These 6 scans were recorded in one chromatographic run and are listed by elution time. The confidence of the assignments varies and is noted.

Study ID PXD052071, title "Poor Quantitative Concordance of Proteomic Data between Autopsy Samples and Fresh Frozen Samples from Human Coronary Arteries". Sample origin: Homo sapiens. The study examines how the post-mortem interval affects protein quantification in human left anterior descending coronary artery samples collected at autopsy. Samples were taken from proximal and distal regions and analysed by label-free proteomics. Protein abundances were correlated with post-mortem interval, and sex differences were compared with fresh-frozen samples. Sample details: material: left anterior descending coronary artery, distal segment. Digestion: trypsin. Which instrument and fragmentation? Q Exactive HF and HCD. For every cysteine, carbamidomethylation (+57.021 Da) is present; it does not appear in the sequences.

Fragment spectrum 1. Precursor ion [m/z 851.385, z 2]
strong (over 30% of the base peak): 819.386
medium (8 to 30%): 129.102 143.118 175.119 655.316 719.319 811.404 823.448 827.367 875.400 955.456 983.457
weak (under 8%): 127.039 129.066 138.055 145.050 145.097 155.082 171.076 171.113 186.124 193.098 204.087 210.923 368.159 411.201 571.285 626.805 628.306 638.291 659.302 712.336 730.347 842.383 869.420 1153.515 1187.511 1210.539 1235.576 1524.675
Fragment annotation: none
Call: unassigned

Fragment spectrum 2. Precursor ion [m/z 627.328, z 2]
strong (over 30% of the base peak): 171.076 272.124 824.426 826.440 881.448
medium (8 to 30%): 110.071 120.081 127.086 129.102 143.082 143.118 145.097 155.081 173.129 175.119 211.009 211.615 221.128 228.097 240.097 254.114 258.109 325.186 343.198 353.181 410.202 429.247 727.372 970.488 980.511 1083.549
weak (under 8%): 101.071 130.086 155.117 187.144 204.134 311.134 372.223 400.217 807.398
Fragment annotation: 204.134: y2, 881.448: y7, 129.102: y1-H2O, 130.086: y1-NH3, 120.081: imm(F)
Call: KPFKCTKCGK - 55%

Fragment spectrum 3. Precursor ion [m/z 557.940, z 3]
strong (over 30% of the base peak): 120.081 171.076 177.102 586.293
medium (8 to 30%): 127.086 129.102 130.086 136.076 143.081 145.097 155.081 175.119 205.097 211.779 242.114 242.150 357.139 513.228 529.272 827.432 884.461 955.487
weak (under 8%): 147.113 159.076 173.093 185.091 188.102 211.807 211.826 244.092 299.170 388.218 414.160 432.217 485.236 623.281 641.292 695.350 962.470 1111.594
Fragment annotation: none
Call: unidentified

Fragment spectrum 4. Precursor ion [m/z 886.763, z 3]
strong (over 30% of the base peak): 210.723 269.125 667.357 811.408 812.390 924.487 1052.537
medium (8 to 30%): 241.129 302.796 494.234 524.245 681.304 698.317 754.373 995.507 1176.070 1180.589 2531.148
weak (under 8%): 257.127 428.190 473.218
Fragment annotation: none
Call: unassigned

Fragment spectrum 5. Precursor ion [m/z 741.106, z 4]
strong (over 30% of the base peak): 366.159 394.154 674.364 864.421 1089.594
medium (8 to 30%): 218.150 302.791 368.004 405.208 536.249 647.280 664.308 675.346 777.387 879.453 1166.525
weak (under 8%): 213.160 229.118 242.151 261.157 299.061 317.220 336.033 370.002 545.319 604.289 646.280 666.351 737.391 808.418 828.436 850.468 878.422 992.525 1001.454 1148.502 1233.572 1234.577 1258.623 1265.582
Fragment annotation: 261.157: y2, 405.208: y4, 536.249: y5, 664.308: y6, 777.387: y7, 864.421: y8, 545.319: b4, 674.364: b5, 828.436: b7, 1258.623: b11, 647.280: y6-NH3
Call: RQIFEPGLGMEHCDTLNVSLQMGSNK - 90%

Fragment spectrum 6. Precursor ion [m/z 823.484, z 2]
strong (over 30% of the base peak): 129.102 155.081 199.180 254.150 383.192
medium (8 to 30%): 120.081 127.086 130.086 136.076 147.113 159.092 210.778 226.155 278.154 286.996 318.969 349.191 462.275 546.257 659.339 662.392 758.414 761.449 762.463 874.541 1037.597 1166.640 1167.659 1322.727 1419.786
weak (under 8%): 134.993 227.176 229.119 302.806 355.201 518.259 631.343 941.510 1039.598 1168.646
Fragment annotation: 147.113: y1, 278.154: y2, 349.191: y3, 462.275: y4, 662.392: y6, 761.449: y7, 874.541: y8, 1037.597: y9, 1166.640: y10, 1322.727: y12, 1419.786: y13, 227.176: b2, 129.102: y1-H2O, 130.086: y1-NH3, 758.414: y14-NH3^2, 199.180: a2, 127.086: int(PG-CO), 155.081: int(PG), 229.119: int(VE), 254.150: int(PGV), 383.192: int(PGVE), 546.257: int(PGVEY), 659.339: int(PGVEYL), 136.076: imm(Y)
Call: LIPGVEYLVSIIAMK - 99%